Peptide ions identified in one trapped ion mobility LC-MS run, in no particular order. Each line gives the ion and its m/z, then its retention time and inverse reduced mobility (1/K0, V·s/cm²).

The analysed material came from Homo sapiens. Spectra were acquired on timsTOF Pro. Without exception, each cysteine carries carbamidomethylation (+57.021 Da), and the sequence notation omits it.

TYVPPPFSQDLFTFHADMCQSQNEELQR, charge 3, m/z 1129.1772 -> 1/K0 1.094, RT 86.5 min
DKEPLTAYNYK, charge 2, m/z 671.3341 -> 1/K0 0.970, RT 33.4 min
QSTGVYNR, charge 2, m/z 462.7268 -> 1/K0 0.810, RT 10.7 min
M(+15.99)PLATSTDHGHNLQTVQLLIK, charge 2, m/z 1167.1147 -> 1/K0 1.359, RT 54.1 min
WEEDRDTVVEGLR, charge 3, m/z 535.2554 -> 1/K0 0.819, RT 44.9 min
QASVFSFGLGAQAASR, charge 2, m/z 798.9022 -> 1/K0 1.052, RT 67.2 min
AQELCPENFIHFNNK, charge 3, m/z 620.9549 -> 1/K0 0.902, RT 62.8 min
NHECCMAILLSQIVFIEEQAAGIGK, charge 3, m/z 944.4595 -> 1/K0 1.149, RT 108.1 min
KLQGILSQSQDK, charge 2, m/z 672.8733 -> 1/K0 0.985, RT 28.2 min
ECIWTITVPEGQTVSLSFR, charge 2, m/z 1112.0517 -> 1/K0 1.264, RT 92.5 min
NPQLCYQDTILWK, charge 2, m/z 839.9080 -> 1/K0 1.097, RT 68.3 min
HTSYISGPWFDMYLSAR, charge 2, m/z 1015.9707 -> 1/K0 1.199, RT 81.1 min
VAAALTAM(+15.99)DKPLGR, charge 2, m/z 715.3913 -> 1/K0 1.055, RT 34.0 min
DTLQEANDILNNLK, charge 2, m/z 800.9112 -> 1/K0 1.074, RT 81.0 min
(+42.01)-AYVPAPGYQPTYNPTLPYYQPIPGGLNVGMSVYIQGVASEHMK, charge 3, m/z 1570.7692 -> 1/K0 1.338, RT 104.8 min
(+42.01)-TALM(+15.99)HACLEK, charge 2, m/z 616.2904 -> 1/K0 0.935, RT 43.3 min
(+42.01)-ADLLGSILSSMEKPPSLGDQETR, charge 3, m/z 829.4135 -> 1/K0 0.997, RT 109.8 min
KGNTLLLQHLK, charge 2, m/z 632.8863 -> 1/K0 0.955, RT 30.1 min
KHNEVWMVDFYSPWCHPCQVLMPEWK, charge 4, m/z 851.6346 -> 1/K0 1.037, RT 87.9 min
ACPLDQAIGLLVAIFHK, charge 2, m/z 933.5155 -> 1/K0 1.216, RT 111.7 min